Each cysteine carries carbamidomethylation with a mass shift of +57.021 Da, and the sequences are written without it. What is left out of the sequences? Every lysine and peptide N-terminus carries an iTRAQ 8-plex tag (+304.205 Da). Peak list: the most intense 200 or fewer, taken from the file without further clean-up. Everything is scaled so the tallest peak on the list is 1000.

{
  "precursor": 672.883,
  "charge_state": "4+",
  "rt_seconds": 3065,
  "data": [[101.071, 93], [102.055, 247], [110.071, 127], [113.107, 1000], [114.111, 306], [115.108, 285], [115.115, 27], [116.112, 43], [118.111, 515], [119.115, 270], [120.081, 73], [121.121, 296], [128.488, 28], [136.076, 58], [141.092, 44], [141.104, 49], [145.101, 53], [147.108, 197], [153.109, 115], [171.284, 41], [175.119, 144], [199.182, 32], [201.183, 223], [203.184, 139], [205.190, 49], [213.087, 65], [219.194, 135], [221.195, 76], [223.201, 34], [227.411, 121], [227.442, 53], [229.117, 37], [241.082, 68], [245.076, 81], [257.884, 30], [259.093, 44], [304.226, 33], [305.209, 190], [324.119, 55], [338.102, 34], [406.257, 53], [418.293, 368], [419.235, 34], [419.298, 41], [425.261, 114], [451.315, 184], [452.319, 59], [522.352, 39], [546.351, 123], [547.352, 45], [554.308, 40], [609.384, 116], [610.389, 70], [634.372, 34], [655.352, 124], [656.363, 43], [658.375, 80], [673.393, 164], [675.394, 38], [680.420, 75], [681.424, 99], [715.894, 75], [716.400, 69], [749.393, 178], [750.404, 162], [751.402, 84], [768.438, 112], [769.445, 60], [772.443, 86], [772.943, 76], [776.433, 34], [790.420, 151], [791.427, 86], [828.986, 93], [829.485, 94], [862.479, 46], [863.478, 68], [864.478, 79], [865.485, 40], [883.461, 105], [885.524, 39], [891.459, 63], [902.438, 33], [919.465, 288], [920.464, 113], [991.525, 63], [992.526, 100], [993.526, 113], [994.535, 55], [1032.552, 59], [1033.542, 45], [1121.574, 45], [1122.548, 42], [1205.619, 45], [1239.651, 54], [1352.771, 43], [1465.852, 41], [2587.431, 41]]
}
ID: IQEDEILLDKN[Deamidated]ITEHIR (almost certain)
Modifications: deamidation on N11
Chemical formula: C104[13C]14H198N30[15N]2O38
Intensity explained: 58%
Protein: Lipid-binding serum glycoprotein N-terminal domain-containing protein (A0A8C2P7J3)
Residues: 33-49
Organism: Capra hircus
Order not shown by the fragments: H15-I16
Ions assigned: reporter ion 113.107, reporter ion 118.111, b1 418.293, reporter ion 114.111, reporter ion 121.121, b5 919.465, reporter ion 115.108, reporter ion 119.115, imm. E 102.055, tag ion 305.209, b4 790.420, y1 175.119, imm. H 110.071, y5 655.352, b2 546.351, y3 425.261, b5 isotope 920.464, y6 768.438, y7 883.461, y11^2 isotope 829.485, imm. Q 101.071, y11^2 828.986, y10^2 772.443, b4 isotope 791.427, y8^2 658.375, y10^2 isotope 772.943, y9^2 715.894, y9^2 isotope 716.400, y6 isotope 769.445, b6 1032.552, b2 isotope 547.352, reporter ion 116.112, b1 isotope 419.298, y4 554.308, y12^2 885.524, b3 675.394, b5-NH3 902.438, reporter ion 115.115

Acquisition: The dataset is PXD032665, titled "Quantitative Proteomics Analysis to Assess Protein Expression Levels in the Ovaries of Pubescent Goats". The sample was obtained from Capra hircus. Conditions of this sample: strain: Anhui white goat; material: ovary; itraq mix: prepubertal and pubertal ovaries. The digestion used trypsin. What were the spectra measured on? Q Exactive HF.